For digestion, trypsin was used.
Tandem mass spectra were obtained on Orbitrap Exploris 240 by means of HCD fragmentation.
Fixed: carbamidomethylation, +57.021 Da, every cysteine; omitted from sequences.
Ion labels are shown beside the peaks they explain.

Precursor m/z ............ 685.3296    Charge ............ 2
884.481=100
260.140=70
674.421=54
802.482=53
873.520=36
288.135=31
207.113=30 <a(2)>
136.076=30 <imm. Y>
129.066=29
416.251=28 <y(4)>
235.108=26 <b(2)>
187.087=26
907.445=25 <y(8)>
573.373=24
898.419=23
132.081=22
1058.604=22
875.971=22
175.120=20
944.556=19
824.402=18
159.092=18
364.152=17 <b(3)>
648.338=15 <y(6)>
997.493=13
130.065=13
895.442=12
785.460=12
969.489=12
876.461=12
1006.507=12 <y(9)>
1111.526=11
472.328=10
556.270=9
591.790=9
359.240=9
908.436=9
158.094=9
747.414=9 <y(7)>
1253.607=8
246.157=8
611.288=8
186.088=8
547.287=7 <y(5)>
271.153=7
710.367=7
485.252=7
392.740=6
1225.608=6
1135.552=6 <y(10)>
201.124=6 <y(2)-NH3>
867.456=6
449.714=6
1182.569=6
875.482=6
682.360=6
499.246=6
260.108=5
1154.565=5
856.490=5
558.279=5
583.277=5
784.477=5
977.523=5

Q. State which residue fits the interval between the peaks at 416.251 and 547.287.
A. The interval measures 131.036 and matches methionine (M), residue mass 131.040.

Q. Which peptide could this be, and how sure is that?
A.
  YAQ[Deamidated]VCVTMPTAK 99%

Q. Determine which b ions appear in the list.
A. b2 and b3.

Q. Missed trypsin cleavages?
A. No missed sites.

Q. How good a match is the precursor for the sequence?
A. Theoretical m/z 685.3282; mass error +2.1 ppm.

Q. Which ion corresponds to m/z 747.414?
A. m/z 747.414 is identified as y(7), representing the last 7 residues (VTMPTAK), charge 1+.